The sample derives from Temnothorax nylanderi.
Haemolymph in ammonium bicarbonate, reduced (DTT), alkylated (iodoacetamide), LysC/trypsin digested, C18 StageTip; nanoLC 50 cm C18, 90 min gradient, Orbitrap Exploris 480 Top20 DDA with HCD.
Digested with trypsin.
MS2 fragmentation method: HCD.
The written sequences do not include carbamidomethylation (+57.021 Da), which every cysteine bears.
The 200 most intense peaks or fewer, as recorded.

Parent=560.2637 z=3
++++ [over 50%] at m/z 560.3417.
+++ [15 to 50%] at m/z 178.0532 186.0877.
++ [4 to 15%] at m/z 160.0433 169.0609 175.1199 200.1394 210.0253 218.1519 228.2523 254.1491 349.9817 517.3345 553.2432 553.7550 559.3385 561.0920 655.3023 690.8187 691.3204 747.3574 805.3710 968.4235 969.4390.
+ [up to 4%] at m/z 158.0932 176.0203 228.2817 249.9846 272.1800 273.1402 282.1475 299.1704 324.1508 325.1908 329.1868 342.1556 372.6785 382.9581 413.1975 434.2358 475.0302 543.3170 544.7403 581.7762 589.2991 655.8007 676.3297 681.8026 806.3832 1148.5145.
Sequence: ANIAGFHYESNEQAK - 90%
Elemental formula: C73H107N21O25; Observed mass: 1677.769 Da
Peak assignments: a(2)+ = 158.0932 | b(2)-NH3+ = 169.0609 | b(2)+ = 186.0877 | y(2)-H2O+ = 200.1394 | y(2)+ = 218.1519 | b(3)-NH3+ = 282.1475 | b(3)+ = 299.1704 | y(3)-NH3+ = 329.1868 | GFH internal = 342.1556 | AGFH internal = 413.1975 | y(9)-NH3++ = 544.7403 | y(9)++ = 553.2432 | y(5)+ = 589.2991 | y(11)++ = 655.3023 | y(11)++ M+1 = 655.8007 | y(6)+ = 676.3297 | y(12)-H2O++ = 681.8026 | y(12)++ = 690.8187 | y(12)++ M+1 = 691.3204 | y(13)++ = 747.3574 | y(7)+ = 805.3710 | y(8)+ = 968.4235